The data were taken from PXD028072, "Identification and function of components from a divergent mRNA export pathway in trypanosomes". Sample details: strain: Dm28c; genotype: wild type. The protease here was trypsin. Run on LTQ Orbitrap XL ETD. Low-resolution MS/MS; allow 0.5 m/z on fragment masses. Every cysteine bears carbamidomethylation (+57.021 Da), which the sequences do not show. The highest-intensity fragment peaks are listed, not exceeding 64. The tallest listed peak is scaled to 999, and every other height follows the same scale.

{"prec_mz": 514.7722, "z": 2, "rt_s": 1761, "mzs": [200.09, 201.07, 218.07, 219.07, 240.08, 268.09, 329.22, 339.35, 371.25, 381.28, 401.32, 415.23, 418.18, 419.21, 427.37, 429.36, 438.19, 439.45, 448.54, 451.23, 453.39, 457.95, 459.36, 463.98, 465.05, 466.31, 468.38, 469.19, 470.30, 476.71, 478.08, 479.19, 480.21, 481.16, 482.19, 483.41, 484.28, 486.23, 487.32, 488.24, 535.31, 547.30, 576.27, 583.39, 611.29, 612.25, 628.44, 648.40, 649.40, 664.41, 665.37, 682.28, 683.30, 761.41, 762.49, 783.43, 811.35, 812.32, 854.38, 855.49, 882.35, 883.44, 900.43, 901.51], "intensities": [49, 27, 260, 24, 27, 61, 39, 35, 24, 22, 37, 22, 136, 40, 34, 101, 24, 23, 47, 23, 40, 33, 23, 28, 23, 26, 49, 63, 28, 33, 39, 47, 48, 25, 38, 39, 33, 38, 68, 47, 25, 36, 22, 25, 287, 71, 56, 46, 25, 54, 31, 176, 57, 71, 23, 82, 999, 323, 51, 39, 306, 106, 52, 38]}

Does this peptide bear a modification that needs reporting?
Yes. The peptide carries the following: cyclisation to pyroglutamate on the N-terminus.

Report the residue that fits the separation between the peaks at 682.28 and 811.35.
Here the gap is 129.07, a match for glutamate (E) with its residue mass of 129.04.

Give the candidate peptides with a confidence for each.
[-17.0265]-QRLTEAEAK
Conf.: 0.99

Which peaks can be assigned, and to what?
{"218.07": "y2 +AK", "418.18": "y4 +AE", "547.30": "y5 +E", "761.41": "y7 +LT", "268.09": "b2 +[-17.0265]-QR", "482.19": "b4 +LT", "611.29": "b5 +E", "682.28": "b6 +A", "811.35": "b7 +E", "882.35": "b8 +A", "200.09": "y2-18", "900.43": "y8-17", "240.08": "a2", "783.43": "a7", "419.21": "y4 M+1", "612.25": "b5 M+1", "683.30": "b6 M+1", "762.49": "y7 M+1", "812.32": "b7 M+1", "883.44": "b8 M+1", "901.51": "y8-17 M+1"}

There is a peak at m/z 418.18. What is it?
m/z 418.18 is y4: the last 4 residues (AEAK), charge 1+.